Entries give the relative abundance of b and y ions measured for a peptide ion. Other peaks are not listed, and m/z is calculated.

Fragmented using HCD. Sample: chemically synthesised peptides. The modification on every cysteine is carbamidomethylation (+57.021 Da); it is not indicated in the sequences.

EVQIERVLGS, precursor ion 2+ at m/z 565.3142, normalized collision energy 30
> [106.050, 470] <y1>
> [163.071, 410] <y2>
> [229.118, 300] <b2>
> [276.155, 110] <y3>
> [357.177, 280] <b3>
> [378.206, 80] <b6++>
> [427.740, 50] <b7++>
> [451.259, 80] <y8++>
> [512.793, 40] <b9++>
> [531.325, 270] <y5>
> [660.367, 910] <y6>
> [755.405, 110] <b6>
> [773.452, 1000] <y7>
> [854.473, 250] <b7>
> [901.510, 780] <y8>
> [967.557, 170] <b8>
> [1024.579, 200] <b9>

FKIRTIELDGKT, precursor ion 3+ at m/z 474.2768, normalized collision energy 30
> [120.066, 506] <y1>
> [248.160, 92] <y2>
> [267.150, 34] <y5++>
> [276.171, 230] <b2>
> [305.182, 310] <y3>
> [323.705, 23] <b5++>
> [380.247, 149] <b6++>
> [389.255, 57] <b3>
> [420.209, 149] <y4>
> [444.769, 184] <b7++>
> [501.311, 103] <b8++>
> [516.788, 126] <y9++>
> [533.293, 161] <y5>
> [545.356, 23] <b4>
> [558.824, 241] <b9++>
> [573.330, 1000] <y10++>
> [587.335, 172] <b10++>
> [637.377, 414] <y11++>
> [646.404, 34] <b5>
> [651.382, 92] <b11++>
> [662.336, 115] <y6>
> [759.488, 69] <b6>
> [888.530, 184] <b7>
> [1001.614, 46] <b8>
> [1116.641, 69] <b9>
> [1173.663, 69] <b10>

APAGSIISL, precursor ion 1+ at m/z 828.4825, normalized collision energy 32
> [169.097, 275] <b2>
> [219.134, 88] <y2>
> [240.134, 275] <b3>
> [297.156, 253] <b4>
> [332.218, 77] <y3>
> [384.188, 583] <b5>
> [497.272, 1000] <b6>
> [610.356, 439] <b7>
> [697.388, 143] <b8>
> [757.445, 110] <y8>

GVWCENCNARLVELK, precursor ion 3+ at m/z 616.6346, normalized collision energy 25
> [147.113, 34] <y1>
> [157.097, 90] <b2>
> [260.197, 112] <y2>
> [343.176, 67] <b3>
> [389.239, 22] <y3>
> [551.805, 11] <y9++>
> [608.827, 124] <y10++>
> [673.348, 405] <y11++>
> [753.364, 966] <y12++>
> [846.403, 1000] <y13++>

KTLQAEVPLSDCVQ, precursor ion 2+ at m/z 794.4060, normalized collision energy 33
> [147.076, 970] <y1>
> [230.150, 20] <b2>
> [246.145, 370] <y2>
> [343.234, 20] <b3>
> [385.724, 10] <b7++>
> [406.175, 80] <y3>
> [434.250, 120] <b8++>
> [471.293, 60] <b4>
> [490.792, 30] <b9++>
> [521.202, 20] <y4>
> [534.308, 30] <b10++>
> [542.330, 70] <b5>
> [591.822, 10] <b11++>
> [608.234, 30] <y5>
> [671.372, 230] <b6>
> [671.837, 20] <b12++>
> [770.441, 1000] <b7>
> [818.371, 410] <y7>
> [867.493, 30] <b8>
> [917.440, 30] <y8>
> [980.578, 210] <b9>
> [1067.609, 50] <b10>
> [1182.636, 90] <b11>
> [1342.667, 50] <b12>
> [1441.736, 20] <b13>

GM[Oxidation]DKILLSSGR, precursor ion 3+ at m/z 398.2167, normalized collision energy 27
> [175.119, 40] <y1>
> [203.606, 30] <y4++>
> [205.064, 20] <b2>
> [232.140, 50] <y2>
> [260.148, 20] <y5++>
> [319.172, 210] <y3>
> [320.091, 40] <b3>
> [406.204, 1000] <y4>
> [448.186, 100] <b4>
> [494.793, 20] <y9++>
> [519.289, 420] <y5>
> [561.270, 360] <b5>
> [632.373, 80] <y6>
> [674.354, 330] <b6>
> [745.457, 30] <y7>
> [787.438, 20] <b7>